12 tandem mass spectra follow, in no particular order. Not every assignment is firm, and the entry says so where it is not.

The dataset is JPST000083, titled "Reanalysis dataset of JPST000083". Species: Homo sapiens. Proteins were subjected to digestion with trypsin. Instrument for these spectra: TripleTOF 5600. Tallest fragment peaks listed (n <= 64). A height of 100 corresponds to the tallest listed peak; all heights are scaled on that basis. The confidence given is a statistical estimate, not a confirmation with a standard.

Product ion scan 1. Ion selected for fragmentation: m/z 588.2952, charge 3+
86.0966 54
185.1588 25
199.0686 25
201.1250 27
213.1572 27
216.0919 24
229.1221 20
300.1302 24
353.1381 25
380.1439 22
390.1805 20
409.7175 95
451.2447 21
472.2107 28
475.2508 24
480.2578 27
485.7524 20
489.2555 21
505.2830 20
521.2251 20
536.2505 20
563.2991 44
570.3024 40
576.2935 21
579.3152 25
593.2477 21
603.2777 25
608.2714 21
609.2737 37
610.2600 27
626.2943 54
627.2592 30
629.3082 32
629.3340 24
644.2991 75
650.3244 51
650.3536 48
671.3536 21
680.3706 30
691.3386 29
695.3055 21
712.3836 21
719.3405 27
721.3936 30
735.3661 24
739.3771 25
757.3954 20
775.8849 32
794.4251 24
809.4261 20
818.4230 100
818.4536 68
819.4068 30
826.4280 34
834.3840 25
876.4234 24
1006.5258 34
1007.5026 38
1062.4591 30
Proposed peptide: QNQTTAISTPASSEISK (fairly high)
Modifications: none; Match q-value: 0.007; From protein: E3 SUMO-protein ligase RanBP2 (RANBP2, P49792); Order taken from the database: Q1-T4, T5-A6, S8-T9, P10-A11, S13-K17
Marked peaks: 86.0966 is imm(L/I); 409.7175 is y(8)++; 472.2107 is b(4); 563.2991 is y(5); 626.2943 is b(6)-H2O; 644.2991 is b(6); 650.3244 is y(6); 739.3771 is b(7)-H2O; 757.3954 is b(7); 818.4230 is y(8)

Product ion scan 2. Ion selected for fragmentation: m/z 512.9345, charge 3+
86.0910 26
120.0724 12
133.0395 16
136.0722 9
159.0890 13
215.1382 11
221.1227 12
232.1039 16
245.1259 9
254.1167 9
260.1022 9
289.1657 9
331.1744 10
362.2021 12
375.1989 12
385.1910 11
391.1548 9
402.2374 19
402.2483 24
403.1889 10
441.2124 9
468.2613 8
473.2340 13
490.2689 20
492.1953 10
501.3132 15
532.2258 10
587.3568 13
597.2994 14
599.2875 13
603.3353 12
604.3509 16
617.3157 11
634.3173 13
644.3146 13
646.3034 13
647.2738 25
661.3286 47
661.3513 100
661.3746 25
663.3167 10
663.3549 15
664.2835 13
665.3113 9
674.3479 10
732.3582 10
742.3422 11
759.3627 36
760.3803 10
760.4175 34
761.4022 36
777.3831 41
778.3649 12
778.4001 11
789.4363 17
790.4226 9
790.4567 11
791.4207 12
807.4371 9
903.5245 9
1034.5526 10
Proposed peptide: TATFENIVC(cam)VLNR (high)
Modifications: carbamidomethylation on C9; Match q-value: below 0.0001; From protein: TNF receptor-associated factor 2 (TRAF2, Q12933); Order taken from the database: T1-N6, N12-R13
Marked peaks: 289.1657 is y(2); 331.1744 is y(5)++; 402.2483 is y(3); 501.3132 is y(4); 644.3146 is y(5)-NH3; 647.2738 is b(6)-NH3; 661.3513 is y(5); 664.2835 is b(6); 674.3479 is y(11)-NH3++; 759.3627 is b(7)-H2O; 760.4175 is y(6); 777.3831 is b(7)

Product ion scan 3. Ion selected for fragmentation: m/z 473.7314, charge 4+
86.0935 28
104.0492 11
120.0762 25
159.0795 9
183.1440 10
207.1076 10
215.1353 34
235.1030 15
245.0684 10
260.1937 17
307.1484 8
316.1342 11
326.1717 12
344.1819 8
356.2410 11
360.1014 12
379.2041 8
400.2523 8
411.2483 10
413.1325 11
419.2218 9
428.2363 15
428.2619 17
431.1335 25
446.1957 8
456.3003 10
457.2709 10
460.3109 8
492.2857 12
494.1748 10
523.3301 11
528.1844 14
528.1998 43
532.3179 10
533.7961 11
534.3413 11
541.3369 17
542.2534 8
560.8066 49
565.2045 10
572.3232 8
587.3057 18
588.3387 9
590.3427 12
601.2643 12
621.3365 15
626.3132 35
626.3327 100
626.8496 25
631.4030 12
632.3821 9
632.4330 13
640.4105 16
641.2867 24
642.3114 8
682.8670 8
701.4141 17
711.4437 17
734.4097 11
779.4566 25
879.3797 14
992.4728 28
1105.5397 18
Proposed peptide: ADEDPIMGFHQMFLLK (fairly high)
Modifications: none; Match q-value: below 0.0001; From protein: Nuclear transport factor 2 (NUTF2, P61970); Order taken from the database: A1-D4, G8-H10, Q11-L14, L15-K16
Marked peaks: 86.0935 is imm(L/I); 159.0795 is a(2); 260.1937 is y(2); 326.1717 is internal-DPI; 413.1325 is b(4)-H2O; 431.1335 is b(4); 528.1998 is b(5); 560.8066 is y(9)++; 626.3132 is y(10)++; 641.2867 is b(6); 682.8670 is y(11)++; 779.4566 is y(6)

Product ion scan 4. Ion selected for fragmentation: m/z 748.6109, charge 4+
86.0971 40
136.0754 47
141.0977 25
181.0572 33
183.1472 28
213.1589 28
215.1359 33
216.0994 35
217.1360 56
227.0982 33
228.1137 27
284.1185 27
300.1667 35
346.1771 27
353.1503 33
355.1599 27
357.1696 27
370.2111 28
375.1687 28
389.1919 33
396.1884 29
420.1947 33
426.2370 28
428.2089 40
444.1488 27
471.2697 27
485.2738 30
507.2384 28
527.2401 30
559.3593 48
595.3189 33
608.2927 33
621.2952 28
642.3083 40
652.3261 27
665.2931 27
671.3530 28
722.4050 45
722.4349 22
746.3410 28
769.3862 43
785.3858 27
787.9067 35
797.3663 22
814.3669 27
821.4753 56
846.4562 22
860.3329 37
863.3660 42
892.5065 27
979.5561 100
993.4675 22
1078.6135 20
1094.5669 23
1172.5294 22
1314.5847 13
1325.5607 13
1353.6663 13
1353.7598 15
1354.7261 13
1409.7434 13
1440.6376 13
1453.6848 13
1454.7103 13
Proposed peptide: LMEPYYFVEVQAPADC(cam)VSAVYTVLAR (fairly high)
Modifications: carbamidomethylation on C16; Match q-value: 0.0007; From protein: 116 kDa U5 small nuclear ribonucleoprotein component (EFTUD2, Q15029); Order taken from the database: L1-Y6, F7-E9, V10-A14, D15-C16, S18-A19, V20-Y21, T22-R26
Marked peaks: 86.0971 is imm(L/I); 136.0754 is imm(Y); 217.1360 is a(2); 346.1771 is a(3); 355.1599 is internal-APAD; 559.3593 is y(5); 787.9067 is y(15)-H2O++; 797.3663 is b(6); 821.4753 is y(7); 979.5561 is y(9); 1078.6135 is y(10); 1172.5294 is b(9); 1353.6663 is y(12); 1453.6848 is b(12)-NH3

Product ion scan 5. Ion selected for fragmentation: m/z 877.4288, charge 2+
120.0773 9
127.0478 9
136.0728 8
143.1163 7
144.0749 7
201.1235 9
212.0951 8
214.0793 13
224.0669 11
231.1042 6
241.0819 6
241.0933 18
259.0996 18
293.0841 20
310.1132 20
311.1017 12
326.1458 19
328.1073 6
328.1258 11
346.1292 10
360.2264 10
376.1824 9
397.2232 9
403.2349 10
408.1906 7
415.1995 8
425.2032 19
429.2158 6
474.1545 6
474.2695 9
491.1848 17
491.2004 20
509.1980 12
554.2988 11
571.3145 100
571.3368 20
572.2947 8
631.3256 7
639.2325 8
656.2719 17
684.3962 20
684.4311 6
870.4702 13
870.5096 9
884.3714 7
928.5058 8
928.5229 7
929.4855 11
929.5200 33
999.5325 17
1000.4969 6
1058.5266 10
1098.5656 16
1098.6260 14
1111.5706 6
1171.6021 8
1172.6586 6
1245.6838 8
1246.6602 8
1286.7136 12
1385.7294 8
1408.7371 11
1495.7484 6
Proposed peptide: NGSSAKWVGPFYIGDR (low)
Marked peaks: 136.0728 is imm(Y); 144.0749 is a(2); 231.1042 is a(3); 241.0933 is b(3)-H2O; 259.0996 is b(3); 328.1258 is b(4)-H2O; 346.1292 is b(4); 1408.7371 is y(12); 1495.7484 is y(13)

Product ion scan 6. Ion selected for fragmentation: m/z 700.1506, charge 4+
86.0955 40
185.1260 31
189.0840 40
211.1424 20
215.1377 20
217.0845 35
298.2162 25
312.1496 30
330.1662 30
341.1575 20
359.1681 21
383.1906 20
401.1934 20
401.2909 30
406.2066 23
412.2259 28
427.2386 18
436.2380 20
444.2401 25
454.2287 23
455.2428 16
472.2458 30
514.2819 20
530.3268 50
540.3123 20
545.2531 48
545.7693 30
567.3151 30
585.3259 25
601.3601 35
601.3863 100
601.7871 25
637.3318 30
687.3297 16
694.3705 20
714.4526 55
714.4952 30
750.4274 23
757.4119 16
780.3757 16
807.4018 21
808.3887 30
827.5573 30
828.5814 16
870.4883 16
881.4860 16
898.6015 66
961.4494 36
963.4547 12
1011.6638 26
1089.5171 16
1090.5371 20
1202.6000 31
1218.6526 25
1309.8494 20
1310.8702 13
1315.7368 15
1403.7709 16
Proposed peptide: SELAALPPSVQEEHGQLLALLAELLR (fairly high)
Modifications: none; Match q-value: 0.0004; From protein: ATP-dependent RNA helicase DHX30 (DHX30, Q7L2E3); Order taken from the database: S1-E2, P7-L17, L18-L20, L24-R26
Marked peaks: 86.0955 is imm(L/I); 189.0840 is a(2); 217.0845 is b(2); 312.1496 is b(3)-H2O; 330.1662 is b(3); 383.1906 is b(4)-H2O; 401.2909 is y(3); 454.2287 is b(5)-H2O; 472.2458 is b(5); 530.3268 is y(4); 567.3151 is b(6)-H2O; 585.3259 is b(6); 601.3601 is y(5); 714.4526 is y(6); 1011.6638 is y(9)

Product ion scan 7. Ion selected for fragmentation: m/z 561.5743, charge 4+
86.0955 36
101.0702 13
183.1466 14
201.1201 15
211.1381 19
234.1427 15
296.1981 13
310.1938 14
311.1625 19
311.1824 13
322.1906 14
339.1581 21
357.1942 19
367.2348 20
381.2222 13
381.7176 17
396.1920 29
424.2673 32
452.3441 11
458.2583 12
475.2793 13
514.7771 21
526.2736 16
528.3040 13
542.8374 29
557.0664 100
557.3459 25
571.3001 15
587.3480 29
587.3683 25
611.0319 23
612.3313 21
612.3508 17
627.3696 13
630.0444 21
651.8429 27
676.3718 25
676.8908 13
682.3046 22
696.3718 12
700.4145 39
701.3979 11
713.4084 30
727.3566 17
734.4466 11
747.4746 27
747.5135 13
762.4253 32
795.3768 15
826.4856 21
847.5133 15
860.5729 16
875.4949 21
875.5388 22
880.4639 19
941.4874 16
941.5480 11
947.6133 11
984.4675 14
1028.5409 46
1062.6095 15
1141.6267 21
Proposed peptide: QGGLGPIRIPLLSDLTHQISK (high)
Modifications: none; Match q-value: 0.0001; From protein: Peroxiredoxin-4 (PRDX4, Q13162); Order taken from the database: Q1-L4, P6-I9, P10-L11, Q18-I19, S20-K21
Marked peaks: 86.0955 is imm(L/I); 101.0702 is a(1); 234.1427 is y(2); 357.1942 is y(6)++; 381.2222 is b(8)-H2O++; 381.7176 is b(8)-NH3++; 396.1920 is b(5)-NH3; 424.2673 is internal-GPIR; 458.2583 is y(4)-NH3; 475.2793 is y(4); 514.7771 is y(9)++; 542.8374 is b(11)-H2O++; 557.0664 is precursor-H2O++++; 611.0319 is y(16)+++; 612.3508 is y(5); 630.0444 is y(17)+++; 676.3718 is y(12)++; 696.3718 is y(6)-NH3; 700.4145 is b(14)-H2O++; 762.4253 is b(8)-NH3; 826.4856 is y(7); 875.4949 is b(9)-NH3; 941.4874 is y(8); 1028.5409 is y(9); 1141.6267 is y(10)

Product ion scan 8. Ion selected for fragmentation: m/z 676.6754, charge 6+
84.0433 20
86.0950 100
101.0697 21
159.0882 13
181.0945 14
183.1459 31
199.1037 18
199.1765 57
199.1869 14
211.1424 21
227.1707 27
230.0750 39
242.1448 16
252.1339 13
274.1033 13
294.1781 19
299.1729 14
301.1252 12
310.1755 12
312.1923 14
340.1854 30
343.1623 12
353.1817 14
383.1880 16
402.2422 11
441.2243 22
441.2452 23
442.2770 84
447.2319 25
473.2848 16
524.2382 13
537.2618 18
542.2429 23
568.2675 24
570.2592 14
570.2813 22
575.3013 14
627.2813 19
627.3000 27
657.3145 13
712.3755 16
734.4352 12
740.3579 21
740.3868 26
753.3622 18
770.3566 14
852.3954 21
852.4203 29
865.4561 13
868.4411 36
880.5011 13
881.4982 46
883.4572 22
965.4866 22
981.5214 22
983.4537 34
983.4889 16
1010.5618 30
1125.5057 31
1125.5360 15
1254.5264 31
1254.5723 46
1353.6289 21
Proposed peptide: IIPTLEEGLQLPSPTATSQLPLESDAVEC(cam)LNYQHYK (fairly high)
Modifications: carbamidomethylation on C29; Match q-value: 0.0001; From protein: Heterogeneous nuclear ribonucleoprotein K (HNRNPK, P61978); Order taken from the database: I1-L20, P21-S24, D25-A26, N31-Y32, Y35-K36
Marked peaks: 84.0433 is imm(E-H2O); 86.0950 is imm(L/I); 101.0697 is imm(Q); 274.1033 is internal-SDA; 299.1729 is internal-GLQ; 310.1755 is y(2); 312.1923 is internal-IPT; 340.1854 is internal-PLE; 447.2319 is y(3); 542.2429 is internal-PLESD; 570.2813 is internal-PTLEE; 575.3013 is y(4); 627.3000 is internal-PTLEEG; 770.3566 is y(12)++; 852.3954 is y(6); 965.4866 is y(7); 983.4537 is y(16)++; 1125.5057 is y(8); 1254.5723 is y(9); 1353.6289 is y(10)

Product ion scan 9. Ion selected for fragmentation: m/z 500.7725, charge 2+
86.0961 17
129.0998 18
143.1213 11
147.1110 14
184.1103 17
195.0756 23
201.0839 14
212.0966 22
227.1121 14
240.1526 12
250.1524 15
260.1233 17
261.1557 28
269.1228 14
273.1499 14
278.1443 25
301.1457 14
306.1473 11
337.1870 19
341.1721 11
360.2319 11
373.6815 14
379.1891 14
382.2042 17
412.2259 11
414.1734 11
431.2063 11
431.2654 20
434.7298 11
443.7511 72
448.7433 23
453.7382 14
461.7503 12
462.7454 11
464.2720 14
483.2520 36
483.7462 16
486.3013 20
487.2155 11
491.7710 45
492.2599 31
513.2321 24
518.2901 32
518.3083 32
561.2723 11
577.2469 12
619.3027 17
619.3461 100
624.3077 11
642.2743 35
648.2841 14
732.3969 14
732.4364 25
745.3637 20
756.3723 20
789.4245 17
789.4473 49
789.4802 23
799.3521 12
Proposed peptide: NPGITSAVNK (high)
Modifications: none; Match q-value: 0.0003; From protein: tRNA (guanine(37)-N(1))-methyltransferase (TRMT5, Q32P41); Order taken from the database: A7-V8
Marked peaks: 86.0961 is imm(L/I); 147.1110 is y(1); 184.1103 is a(2); 195.0756 is b(2)-NH3; 260.1233 is internal-TSA; 261.1557 is y(2); 269.1228 is b(3); 382.2042 is b(4); 431.2654 is y(4); 443.7511 is y(9)++; 483.2520 is b(5); 491.7710 is precursor-H2O++; 492.2599 is precursor-NH3++; 518.2901 is y(5); 619.3461 is y(6); 624.3077 is b(7)-NH3; 732.4364 is y(7); 789.4473 is y(8)

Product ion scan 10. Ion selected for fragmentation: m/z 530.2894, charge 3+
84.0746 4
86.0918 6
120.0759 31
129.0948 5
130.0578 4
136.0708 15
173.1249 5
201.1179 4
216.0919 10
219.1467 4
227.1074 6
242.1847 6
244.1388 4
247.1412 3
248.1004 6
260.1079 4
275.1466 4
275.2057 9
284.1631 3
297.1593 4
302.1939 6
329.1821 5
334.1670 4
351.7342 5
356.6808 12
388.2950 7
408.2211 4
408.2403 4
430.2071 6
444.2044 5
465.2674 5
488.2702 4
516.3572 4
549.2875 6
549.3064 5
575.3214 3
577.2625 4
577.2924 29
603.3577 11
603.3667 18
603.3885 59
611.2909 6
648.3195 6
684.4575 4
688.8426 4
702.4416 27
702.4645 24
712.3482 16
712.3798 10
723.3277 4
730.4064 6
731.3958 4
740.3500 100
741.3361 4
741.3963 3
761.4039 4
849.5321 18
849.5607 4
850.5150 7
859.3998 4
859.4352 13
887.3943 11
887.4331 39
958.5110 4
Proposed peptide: SRFWYFVSQLKK (high)
Modifications: none; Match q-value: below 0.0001; From protein: Large ribosomal subunit protein eL20 (RPL18A, Q02543); Order taken from the database: S1-R2, F3-W4
Marked peaks: 244.1388 is b(2); 275.2057 is y(2); 302.1939 is y(5)++; 329.1821 is internal-SQL; 351.7342 is y(6)++; 388.2950 is y(3); 516.3572 is y(4); 577.2924 is b(4); 603.3885 is y(5); 684.4575 is y(6)-H2O; 702.4416 is y(6); 723.3277 is b(5)-NH3; 740.3500 is b(5); 849.5321 is y(7); 859.4352 is a(6); 887.4331 is b(6)

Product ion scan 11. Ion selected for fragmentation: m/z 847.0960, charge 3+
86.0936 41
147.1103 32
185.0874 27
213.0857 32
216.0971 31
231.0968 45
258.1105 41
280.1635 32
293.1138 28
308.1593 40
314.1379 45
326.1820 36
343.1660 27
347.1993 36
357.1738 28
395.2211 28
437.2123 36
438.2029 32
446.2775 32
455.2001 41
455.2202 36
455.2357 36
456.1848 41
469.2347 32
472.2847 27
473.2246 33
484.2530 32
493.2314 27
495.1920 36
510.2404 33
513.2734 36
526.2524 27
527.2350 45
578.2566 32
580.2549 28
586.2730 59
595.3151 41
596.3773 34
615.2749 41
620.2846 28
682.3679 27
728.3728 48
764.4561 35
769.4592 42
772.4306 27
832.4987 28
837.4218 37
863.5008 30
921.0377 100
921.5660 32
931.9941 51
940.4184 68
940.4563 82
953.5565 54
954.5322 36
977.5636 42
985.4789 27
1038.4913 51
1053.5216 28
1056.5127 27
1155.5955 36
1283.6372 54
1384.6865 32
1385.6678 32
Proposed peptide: QSWAAALQEAVTETLSDYEVAEK (fairly high)
Modifications: none; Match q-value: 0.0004; From protein: Arf-GAP with Rho-GAP domain, ANK repeat and PH domain-containing protein 3 (ARAP3, Q8WWN8); Order taken from the database: Q1-S2, W3-L7, Q8-E9, T12-E13, S16-V20, A21-E22
Marked peaks: 86.0936 is imm(L/I); 147.1103 is y(1); 216.0971 is b(2); 347.1993 is y(3); 455.2001 is b(4)-H2O; 456.1848 is b(4)-NH3; 527.2350 is b(5)-NH3; 728.3728 is b(7); 940.4184 is y(8); 985.4789 is b(9); 1038.4913 is b(10)-H2O; 1053.5216 is y(9); 1056.5127 is b(10); 1155.5955 is b(11); 1385.6678 is b(13)

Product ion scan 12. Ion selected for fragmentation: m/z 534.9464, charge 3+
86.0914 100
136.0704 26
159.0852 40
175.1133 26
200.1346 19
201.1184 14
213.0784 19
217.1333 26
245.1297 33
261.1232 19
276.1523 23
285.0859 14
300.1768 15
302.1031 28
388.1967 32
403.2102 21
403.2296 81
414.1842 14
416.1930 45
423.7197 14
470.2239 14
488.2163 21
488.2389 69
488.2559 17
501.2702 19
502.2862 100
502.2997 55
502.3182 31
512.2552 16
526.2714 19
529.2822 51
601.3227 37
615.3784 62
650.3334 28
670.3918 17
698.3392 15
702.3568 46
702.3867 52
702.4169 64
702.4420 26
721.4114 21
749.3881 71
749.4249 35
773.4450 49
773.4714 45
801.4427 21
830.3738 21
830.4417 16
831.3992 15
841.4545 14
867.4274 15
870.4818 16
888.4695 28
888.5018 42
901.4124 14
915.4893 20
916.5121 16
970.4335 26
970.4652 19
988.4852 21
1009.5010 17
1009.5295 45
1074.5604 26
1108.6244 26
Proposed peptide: IMGNIWDASLVVER (high)
Modifications: none; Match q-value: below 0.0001; From protein: Nuclear pore complex protein Nup155 (NUP155, O75694); Order taken from the database: I1-M2, G3-N4, V12-R14
Marked peaks: 217.1333 is a(2); 245.1297 is b(2); 388.1967 is a(4); 403.2296 is y(3); 416.1930 is b(4); 502.2997 is y(4); 512.2552 is b(5)-NH3; 529.2822 is b(5); 615.3784 is y(5); 698.3392 is b(6)-NH3; 702.4169 is y(6); 773.4450 is y(7); 830.3738 is b(7); 870.4818 is y(8)-H2O; 888.4695 is y(8); 901.4124 is b(8); 970.4335 is b(9)-H2O; 1074.5604 is y(9)